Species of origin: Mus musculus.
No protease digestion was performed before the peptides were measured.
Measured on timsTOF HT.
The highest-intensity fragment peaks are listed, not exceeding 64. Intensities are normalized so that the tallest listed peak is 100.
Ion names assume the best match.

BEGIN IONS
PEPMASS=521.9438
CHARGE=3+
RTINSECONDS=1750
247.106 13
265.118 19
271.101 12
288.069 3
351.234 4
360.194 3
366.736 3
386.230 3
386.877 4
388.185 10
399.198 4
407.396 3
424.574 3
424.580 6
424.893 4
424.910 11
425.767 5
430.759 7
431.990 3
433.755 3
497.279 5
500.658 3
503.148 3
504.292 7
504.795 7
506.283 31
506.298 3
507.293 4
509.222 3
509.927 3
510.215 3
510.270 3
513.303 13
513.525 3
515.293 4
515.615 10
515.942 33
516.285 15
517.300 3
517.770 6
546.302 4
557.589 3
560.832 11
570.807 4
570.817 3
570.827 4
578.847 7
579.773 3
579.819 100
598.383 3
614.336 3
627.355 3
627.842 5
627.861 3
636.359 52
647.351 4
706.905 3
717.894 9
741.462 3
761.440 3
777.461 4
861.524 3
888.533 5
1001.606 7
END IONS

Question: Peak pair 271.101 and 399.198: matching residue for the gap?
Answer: A gap of 128.097 fits lysine (K), residue mass 128.095.

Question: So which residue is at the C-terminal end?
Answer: Aspartate, i.e. D.

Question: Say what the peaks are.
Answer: 271.101 -> y(2); 399.198 -> y(3); 506.283 -> y(8)²⁺; 579.819 -> y(9)²⁺; 386.877 -> y(9)³⁺; 636.359 -> y(10)²⁺; 424.574 -> y(10)³⁺; 717.894 -> y(11)²⁺; 647.351 -> b(10)²⁺; 497.279 -> y(8)-H2O²⁺; 570.807 -> y(9)-H2O²⁺; 627.355 -> y(10)-H2O²⁺; 627.842 -> y(10)-NH3²⁺; 388.185 -> b(3)-H2O; 517.770 -> b(8)-H2O²⁺; 265.118 -> a(2); 515.942 -> p-H2O³⁺; 546.302 -> internal LFER; 627.861 -> y(10)-H2O²⁺ isotope

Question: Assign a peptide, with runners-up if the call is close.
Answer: EYLFERLTLKHD (secure, 99%)